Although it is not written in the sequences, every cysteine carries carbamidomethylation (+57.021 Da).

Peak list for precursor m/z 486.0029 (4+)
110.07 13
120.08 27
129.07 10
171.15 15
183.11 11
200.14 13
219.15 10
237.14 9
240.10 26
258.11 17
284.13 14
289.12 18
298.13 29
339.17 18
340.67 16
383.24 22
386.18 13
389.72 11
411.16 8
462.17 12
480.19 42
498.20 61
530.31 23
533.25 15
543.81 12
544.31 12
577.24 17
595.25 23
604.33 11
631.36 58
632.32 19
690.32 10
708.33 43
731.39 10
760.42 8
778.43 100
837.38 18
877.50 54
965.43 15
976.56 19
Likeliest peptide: N(+0.98)GHTSPLEQVVFTFHVK
ID confidence: 99%
Modified residues: deamidation on N1
Intensity explained: 82%
Measured neutral mass: 1939.982 Da
Marked peaks:
y3	383.24
y4	530.31
y5	631.36
y6	778.43
y6 2+	389.72
y7	877.50
y8	976.56
b4	411.16
b5	498.20
b6	595.25
b6 2+	298.13
b7	708.33
b8	837.38
b9	965.43
y6-H2O	760.42
y9-H2O 2+	543.81
b5-H2O	480.19
b6-H2O	577.24
b6-H2O 2+	289.12
b7-H2O	690.32
internal HV	237.14
internal EQ-H2O	240.10
internal EQ	258.11
internal TFH	386.18
internal FTFH	533.25
imm. H	110.07
imm. F	120.08
y9-H2O 2+ M+1	544.31

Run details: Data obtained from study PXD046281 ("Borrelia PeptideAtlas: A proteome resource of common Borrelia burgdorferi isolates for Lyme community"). The sample analysed here came from Borreliella burgdorferi. Sample conditions: run type: fraction series; strain: B31-5A4; extract: total proteome, high pH reversed-phase fractionation; fraction: fraction 11.